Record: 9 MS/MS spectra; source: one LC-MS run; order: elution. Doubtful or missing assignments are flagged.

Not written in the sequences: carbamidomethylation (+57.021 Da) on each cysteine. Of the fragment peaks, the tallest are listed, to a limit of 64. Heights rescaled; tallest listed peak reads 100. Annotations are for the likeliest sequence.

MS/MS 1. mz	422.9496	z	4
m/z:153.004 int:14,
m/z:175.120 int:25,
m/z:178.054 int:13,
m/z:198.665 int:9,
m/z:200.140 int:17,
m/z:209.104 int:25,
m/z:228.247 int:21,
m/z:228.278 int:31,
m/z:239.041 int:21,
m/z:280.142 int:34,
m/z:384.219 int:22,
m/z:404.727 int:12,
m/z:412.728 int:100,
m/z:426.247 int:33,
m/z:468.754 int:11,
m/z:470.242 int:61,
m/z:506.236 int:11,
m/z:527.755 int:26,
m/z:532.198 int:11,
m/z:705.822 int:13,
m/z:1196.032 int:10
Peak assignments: 175.120: y1 +R; 426.247: y4 +PPG; 384.219: y7++ +GQR; 412.728: y8++ +G; 470.242: y9++ +D; 527.755: y10++ +D; 280.142: b3 +AAH; 506.236: b5 +PE; 209.104: int AH
ID: AAHPEEDDGGQRPPGR (prob. 99%)
Bonds covered: 8 of 15

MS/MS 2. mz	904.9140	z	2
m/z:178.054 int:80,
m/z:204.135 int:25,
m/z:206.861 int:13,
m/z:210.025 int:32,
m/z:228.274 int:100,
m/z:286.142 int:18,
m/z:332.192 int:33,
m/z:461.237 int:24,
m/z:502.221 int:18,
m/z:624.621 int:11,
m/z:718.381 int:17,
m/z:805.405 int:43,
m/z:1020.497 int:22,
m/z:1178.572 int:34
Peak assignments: no ion series assigned
ID: unidentified

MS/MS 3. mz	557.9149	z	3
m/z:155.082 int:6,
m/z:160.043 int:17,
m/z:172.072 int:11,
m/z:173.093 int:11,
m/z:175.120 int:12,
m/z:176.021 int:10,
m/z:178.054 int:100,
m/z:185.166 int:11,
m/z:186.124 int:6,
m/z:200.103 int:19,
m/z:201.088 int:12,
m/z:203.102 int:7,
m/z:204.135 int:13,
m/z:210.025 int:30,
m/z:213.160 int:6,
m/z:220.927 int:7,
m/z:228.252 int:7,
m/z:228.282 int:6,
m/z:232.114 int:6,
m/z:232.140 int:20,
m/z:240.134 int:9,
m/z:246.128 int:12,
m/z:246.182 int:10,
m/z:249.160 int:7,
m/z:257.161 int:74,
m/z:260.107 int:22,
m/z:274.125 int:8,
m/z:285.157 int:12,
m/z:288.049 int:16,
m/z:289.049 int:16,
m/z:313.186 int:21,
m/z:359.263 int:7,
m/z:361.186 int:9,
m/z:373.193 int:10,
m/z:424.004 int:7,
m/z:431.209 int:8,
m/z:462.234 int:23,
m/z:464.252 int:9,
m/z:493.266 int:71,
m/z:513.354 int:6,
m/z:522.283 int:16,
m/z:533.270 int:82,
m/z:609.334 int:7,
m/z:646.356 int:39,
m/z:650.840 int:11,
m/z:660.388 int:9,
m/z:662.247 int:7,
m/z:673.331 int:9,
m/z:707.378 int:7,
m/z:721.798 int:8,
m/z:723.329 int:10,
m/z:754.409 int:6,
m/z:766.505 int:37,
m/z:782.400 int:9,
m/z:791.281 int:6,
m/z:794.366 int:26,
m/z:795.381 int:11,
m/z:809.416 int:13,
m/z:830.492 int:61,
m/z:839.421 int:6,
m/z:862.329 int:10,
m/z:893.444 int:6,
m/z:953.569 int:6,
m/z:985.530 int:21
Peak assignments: 175.120: y1 +R; 232.140: y2 +G; 361.186: y3 +E; 462.234: y4 +T; 533.270: y5 +A; 646.356: y6 +I; 809.416: y7 +Y; 201.088: b2 +AE; 662.247: b6; 791.281: b7 +E; 862.329: b8 +A; 173.093: a2
ID: AECTAEEAYIATEGR selected as M+1 (prob. 99%)
Bonds covered: 10 of 14

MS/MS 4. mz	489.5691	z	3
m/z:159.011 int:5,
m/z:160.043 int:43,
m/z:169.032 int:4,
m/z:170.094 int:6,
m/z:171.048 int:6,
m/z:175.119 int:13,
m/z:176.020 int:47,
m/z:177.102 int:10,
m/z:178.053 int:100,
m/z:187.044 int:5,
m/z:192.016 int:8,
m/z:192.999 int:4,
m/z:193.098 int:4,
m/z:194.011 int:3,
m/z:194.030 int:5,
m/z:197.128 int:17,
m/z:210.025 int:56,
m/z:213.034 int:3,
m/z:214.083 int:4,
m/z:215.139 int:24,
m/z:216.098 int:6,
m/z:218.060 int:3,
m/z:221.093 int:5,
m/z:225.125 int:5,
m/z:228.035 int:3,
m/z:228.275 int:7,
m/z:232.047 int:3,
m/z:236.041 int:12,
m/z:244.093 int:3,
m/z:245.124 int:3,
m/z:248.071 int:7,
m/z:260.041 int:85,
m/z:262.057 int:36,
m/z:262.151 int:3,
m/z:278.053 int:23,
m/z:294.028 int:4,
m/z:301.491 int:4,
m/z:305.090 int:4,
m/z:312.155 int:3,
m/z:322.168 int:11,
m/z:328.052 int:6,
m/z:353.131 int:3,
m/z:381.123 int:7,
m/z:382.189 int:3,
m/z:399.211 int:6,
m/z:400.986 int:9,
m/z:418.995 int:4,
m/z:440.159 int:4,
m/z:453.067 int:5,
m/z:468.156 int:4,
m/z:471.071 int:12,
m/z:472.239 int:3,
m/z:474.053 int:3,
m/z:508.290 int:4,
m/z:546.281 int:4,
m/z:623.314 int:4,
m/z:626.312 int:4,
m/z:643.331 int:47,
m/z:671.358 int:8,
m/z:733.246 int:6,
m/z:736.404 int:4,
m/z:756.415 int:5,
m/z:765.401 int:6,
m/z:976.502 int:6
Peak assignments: 175.119: y1 +R; 262.151: y2 +S; 399.211: y3 +H; 546.281: y4 +F; 643.331: y5 +P; 322.168: y5++; 756.415: y6 +I; 976.502: y8 +GY; 245.124: y2-NH3; 225.125: b2-H2O; 312.155: b3-H2O; 215.139: a2
ID: EISCGYIPFHSR selected as M+1 (prob. 99%)
Bonds covered: 7 of 11

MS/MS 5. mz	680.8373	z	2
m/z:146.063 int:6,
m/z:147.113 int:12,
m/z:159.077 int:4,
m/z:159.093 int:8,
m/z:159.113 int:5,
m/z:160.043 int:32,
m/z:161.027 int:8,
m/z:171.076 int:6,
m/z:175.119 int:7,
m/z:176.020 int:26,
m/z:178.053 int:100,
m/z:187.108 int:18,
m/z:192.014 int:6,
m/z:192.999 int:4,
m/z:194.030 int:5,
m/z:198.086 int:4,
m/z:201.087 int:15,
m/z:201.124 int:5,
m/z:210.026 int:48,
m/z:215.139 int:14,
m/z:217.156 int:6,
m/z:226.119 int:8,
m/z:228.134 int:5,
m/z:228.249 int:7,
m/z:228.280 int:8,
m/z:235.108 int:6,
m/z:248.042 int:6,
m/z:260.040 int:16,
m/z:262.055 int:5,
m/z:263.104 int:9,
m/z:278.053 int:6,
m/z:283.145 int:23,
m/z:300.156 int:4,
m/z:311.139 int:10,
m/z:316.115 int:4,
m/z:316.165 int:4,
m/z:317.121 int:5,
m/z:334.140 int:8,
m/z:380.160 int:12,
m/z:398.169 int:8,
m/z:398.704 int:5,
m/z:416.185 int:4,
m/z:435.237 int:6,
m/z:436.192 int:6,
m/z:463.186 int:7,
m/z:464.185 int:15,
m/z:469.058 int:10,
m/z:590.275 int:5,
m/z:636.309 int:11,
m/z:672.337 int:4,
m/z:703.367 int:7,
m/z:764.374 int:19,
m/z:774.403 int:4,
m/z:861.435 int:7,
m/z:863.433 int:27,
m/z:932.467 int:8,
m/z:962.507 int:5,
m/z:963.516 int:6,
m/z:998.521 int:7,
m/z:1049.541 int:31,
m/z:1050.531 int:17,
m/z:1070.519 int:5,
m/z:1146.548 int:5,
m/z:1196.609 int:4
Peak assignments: 175.119: y1 +R; 435.237: y3 +PY; 636.309: y5 +SN; 764.374: y6 +Q; 863.433: y7 +V; 962.507: y8 +V; 1049.541: y9 +S; 1196.609: y10 +F; 311.139: b2 +YF; 398.169: b3 +S; 380.160: b3-H2O; 283.145: a2; 963.516: y8 isotope
ID: YFSVVQSNPYR selected as M+1 (prob. 90%)
Bonds covered: 8 of 10

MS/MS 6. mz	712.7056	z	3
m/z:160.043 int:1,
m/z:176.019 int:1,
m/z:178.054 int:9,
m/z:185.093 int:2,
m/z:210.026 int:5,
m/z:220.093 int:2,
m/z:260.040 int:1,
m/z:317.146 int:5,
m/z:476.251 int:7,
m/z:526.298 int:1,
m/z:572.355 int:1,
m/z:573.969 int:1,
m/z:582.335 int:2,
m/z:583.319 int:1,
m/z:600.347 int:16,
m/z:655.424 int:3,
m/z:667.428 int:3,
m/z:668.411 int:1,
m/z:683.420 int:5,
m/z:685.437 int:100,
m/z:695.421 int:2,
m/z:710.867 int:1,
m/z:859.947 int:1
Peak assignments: 220.093: y2 +SN; 317.146: y3 +P; 526.298: b5; 710.867: b13++; 859.947: b16++ +IAN
ID: KPDGKPPLDFTSHIANVPSN selected as M+2 (prob. 90%)
Bonds covered: 5 of 19
From protein: Centromere-associated protein E isoform X1 (LOC112452028, A0A6J1PEB3)
Position in protein: 533-552

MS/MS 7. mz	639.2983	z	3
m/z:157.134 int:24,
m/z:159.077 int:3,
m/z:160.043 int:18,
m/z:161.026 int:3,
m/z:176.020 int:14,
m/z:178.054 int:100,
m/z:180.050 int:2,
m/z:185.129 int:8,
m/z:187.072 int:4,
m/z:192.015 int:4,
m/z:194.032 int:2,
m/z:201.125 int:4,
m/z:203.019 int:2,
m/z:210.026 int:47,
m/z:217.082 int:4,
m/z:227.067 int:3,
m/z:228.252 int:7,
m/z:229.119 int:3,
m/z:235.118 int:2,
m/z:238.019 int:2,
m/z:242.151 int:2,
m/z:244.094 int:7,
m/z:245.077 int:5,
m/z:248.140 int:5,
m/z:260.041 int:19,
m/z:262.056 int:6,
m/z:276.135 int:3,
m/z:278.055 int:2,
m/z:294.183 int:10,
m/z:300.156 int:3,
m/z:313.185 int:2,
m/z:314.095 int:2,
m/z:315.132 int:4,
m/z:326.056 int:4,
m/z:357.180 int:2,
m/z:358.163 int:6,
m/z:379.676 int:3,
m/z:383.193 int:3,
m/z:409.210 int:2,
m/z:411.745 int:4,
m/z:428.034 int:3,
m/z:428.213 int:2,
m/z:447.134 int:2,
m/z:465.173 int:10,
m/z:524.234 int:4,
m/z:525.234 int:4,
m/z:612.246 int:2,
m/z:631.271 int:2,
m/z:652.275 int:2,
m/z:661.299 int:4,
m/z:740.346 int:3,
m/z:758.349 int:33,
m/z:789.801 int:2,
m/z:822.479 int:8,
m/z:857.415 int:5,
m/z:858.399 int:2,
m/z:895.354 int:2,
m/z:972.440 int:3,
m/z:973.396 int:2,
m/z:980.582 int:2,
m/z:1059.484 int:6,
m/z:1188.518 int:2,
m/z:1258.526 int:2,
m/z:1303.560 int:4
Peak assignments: 294.183: y2 +FK; 409.210: y3 +D; 524.234: y4 +D; 661.299: y5 +H; 758.349: y6 +P; 379.676: y6++; 857.415: y7 +V; 972.440: y8 +D; 1059.484: y9 +S; 1188.518: y10 +E; 1303.560: y11 +D; 652.275: y11++; 185.129: b2 +AL; 313.185: b3 +Q; 428.213: b4 +D; 740.346: y6-H2O; 157.134: a2; 300.156: int DAL; 315.132: int QDA; 357.180: int LQD; 358.163: int LDE; 447.134: int DESD; 465.173: int PHDD; 612.246: int PHDDF; 525.234: y4 isotope
ID: ALQDALDESDVPHDDFK selected as M+1 (prob. 99%)
Bonds covered: 13 of 16

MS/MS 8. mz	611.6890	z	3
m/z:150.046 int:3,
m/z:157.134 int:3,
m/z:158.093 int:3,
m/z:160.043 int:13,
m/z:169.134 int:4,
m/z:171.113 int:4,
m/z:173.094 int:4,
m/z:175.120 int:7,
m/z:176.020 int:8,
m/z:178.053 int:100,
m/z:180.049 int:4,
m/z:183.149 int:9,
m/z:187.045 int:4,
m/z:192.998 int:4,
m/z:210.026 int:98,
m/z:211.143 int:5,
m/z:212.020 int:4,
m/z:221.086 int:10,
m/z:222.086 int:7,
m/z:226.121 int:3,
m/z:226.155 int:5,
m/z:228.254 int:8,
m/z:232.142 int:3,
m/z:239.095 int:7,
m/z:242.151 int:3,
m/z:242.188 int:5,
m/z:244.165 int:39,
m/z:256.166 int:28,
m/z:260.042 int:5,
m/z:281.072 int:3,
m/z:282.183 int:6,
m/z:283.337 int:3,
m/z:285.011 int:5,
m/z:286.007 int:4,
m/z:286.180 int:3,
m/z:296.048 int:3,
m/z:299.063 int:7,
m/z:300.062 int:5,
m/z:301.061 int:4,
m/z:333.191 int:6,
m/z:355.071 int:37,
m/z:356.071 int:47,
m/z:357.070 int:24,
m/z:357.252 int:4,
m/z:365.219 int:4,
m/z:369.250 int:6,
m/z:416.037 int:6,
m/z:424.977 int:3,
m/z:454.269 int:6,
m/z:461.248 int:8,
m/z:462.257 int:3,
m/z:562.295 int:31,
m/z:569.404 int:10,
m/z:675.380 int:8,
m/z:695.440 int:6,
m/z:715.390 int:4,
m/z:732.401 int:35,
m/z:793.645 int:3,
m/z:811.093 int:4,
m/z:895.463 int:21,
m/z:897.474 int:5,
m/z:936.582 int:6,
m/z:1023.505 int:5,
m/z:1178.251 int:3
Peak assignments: 175.120: y1 +R; 232.142: y2 +G; 333.191: y3 +T; 461.248: y4 +Q; 562.295: y5 +T; 675.380: y6 +L; 732.401: y7 +G; 895.463: y8 +Y; 1023.505: y9 +Q; 242.188: b2 +IK; 695.440: b7; 936.582: b9 +LQ; 158.093: y1-NH3
ID: IKPIATALQYGLTQTGR selected as M+2 (prob. 99%)
Bonds covered: 11 of 16

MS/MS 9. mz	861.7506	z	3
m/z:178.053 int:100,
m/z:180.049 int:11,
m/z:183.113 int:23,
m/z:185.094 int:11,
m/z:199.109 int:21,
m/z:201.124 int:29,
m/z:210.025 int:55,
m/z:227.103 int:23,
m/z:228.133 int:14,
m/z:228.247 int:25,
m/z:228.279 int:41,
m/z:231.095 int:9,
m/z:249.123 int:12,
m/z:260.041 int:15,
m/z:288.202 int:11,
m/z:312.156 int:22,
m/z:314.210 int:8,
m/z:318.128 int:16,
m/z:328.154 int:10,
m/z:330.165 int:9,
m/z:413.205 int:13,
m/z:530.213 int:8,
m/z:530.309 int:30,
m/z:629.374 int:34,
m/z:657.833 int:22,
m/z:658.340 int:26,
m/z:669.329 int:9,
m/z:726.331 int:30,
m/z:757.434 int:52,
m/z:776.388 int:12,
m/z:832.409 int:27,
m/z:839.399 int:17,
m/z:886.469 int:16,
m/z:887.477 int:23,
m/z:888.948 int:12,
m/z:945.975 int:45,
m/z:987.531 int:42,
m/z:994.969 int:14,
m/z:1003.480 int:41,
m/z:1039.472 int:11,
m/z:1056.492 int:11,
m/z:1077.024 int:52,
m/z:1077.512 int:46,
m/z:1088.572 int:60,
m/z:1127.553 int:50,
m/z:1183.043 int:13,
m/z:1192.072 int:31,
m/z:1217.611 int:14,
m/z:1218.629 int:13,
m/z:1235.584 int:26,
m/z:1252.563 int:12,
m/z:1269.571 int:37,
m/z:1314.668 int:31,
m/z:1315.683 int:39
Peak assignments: no ion series assigned
ID: none found

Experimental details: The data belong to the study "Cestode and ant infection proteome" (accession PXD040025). Sample source (organism): Temnothorax nylanderi. Haemolymph in ammonium bicarbonate, reduced (DTT), alkylated (iodoacetamide), LysC/trypsin digested, C18 StageTip; nanoLC 50 cm C18, 90 min gradient, Orbitrap Exploris 480 Top20 DDA with HCD. The peptides come from proteins digested with trypsin. Peptide fragmentation: HCD.